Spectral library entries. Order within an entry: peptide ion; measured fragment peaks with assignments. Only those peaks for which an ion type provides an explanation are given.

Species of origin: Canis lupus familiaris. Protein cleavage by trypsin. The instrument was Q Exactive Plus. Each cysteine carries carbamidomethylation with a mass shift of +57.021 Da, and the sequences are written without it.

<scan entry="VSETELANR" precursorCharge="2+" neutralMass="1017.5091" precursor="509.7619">
<productMz>72.0814 74.0607 86.0969 102.0555 159.1128 175.1190 187.1075 289.1605 298.1403 344.1815 360.1993 473.2859 602.3246 703.3730 832.4125 901.4305 919.4470</productMz>
<h>100 4 21 22 28 15 16 6 6 3 15 22 16 28 19 6 33</h>
<label>"imm(V)" "imm(T)" "imm(L/I)" "imm(E)" "a2" "y1" "b2" "y2" "b3-H2O" "internal-TEL" "y3" "y4" "y5" "y6" "y7" "y8-H2O" "y8"</label>
</scan>
Confidence: confident

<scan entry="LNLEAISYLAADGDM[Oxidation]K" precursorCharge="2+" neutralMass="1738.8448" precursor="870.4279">
<productMz>129.1027 136.0758 147.1126 157.1335 185.1284 200.1393 201.0866 215.1391 228.1343 243.1342 251.1026 294.1479 314.1710 341.2181 345.1768 357.1770 364.1868 402.1985 409.1746 427.2555 428.2129 435.2246 466.1969 470.2601 513.3028 517.2254 541.2977 581.2232 588.2620 652.2609 659.2985 723.2976 772.3830 836.3818 935.4461 999.4445 1022.4788 1086.4785 1135.5605 1199.5620 1206.6003 1270.5975 1335.6343 1399.6399 1448.7245</productMz>
<h>5 5 3 4 5 14 6 6 100 15 3 27 20 21 3 14 8 17 3 2 22 7 28 7 3 13 13 17 16 19 22 21 14 13 12 11 34 28 14 9 15 10 8 5 4</h>
<label>"y1-H2O" "imm(Y)" "y1" "internal-AI-CO" "internal-AI" "a2" "internal-EA" "internal-LE-CO" "b2" "internal-LE" "internal-SY" "y2" "internal-LEA" "b3" "y3-CH4SO" "internal-NLE" "internal-ISY" "y4-CH4SO" "y3" "internal-LEAI" "internal-NLEA" "internal-AISY" "y4" "b4" "a5" "y5-CH4SO" "b5" "y5" "y6-CH4SO" "y6" "y7-CH4SO" "y7" "y8-CH4SO" "y8" "y9-CH4SO" "y9" "y10-CH4SO" "y10" "y11-CH4SO" "y11" "y12-CH4SO" "y12" "y13-CH4SO" "y13" "y14-CH4SO"</label>
</scan>
Confidence: confident